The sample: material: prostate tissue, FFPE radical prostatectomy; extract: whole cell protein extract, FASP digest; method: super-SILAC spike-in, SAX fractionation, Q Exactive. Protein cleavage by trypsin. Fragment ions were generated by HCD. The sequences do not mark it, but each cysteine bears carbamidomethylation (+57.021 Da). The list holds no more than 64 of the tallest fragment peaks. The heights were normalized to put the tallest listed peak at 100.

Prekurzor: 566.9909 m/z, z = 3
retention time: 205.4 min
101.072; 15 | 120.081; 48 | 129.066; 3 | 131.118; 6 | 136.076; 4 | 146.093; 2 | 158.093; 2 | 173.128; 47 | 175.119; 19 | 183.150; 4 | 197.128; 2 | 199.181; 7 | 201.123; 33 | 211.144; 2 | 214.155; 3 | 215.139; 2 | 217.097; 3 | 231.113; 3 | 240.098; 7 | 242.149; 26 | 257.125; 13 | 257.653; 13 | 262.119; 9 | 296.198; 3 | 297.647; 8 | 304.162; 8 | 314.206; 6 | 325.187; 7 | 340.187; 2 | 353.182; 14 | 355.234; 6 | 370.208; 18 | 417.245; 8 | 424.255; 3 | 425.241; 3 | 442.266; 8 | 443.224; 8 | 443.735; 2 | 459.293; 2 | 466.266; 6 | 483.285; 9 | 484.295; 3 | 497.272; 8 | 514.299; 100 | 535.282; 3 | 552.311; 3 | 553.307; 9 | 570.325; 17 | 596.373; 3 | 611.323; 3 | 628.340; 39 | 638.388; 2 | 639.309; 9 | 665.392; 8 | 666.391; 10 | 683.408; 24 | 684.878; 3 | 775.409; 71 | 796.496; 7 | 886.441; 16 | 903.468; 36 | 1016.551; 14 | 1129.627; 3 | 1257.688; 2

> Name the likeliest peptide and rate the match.
SLIQQLLQFNPLER (prob. 99%)

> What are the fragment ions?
[(175.119, "y1"), (304.162, "y2"), (417.245, "y3"), (514.299, "y4"), (257.653, "y4²⁺"), (628.340, "y5"), (775.409, "y6"), (903.468, "y7"), (1016.551, "y8"), (1129.627, "y9"), (1257.688, "y10"), (201.123, "b2"), (314.206, "b3"), (442.266, "b4"), (570.325, "b5"), (683.408, "b6"), (796.496, "b7"), (158.093, "y1-NH3"), (497.272, "y4-NH3"), (886.441, "y7-NH3"), (296.198, "b3-H2O"), (424.255, "b4-H2O"), (425.241, "b4-NH3"), (552.311, "b5-H2O"), (665.392, "b6-H2O"), (173.128, "a2"), (183.150, "int(PL-CO)"), (211.144, "int(PL)"), (214.155, "int(IQ-CO)"), (242.149, "int(IQ)"), (257.125, "int(QQ)"), (262.119, "int(FN)"), (325.187, "int(NPL)"), (340.187, "int(PLE)"), (355.234, "int(LIQ)"), (370.208, "int(IQQ)"), (101.072, "imm(Q)"), (120.081, "imm(F)")]

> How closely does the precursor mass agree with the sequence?
Error in ppm: +2.6 (calculated m/z 566.9894).